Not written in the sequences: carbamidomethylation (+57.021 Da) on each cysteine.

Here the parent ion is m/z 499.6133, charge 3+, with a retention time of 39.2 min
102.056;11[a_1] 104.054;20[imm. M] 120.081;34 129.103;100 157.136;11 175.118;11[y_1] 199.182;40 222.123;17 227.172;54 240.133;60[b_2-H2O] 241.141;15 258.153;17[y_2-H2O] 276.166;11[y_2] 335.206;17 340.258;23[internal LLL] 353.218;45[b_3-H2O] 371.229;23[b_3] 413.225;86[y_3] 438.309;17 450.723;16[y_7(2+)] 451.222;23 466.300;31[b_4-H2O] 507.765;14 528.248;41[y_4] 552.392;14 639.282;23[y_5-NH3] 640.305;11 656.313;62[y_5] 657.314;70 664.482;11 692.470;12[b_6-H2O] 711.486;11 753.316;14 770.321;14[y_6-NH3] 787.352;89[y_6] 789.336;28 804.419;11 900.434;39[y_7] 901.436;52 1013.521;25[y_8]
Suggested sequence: EKLLLLMQDHTR
P(correct): 99%
Error: -0.0 ppm | Explained intensity: 54% | Bonds covered: 9 of 11 | Order taken from the database: E1-L3

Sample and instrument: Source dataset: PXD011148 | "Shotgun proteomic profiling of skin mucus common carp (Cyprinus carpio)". Species sampled: Cyprinus carpio. Mucus solubilized in urea/thiourea/CHAPS lysis buffer, sonicated; 1D SDS-PAGE, silver staining, in-gel trypsin digestion; nano-LC on a 25 cm PepMap C18 column, TripleTOF 5600+ with IDA library runs and SWATH quantification. Sample conditions: material: skin mucus; treatment: non-exposed control; group: non-exposed control. The protease here was trypsin. Instrument: TripleTOF 5600.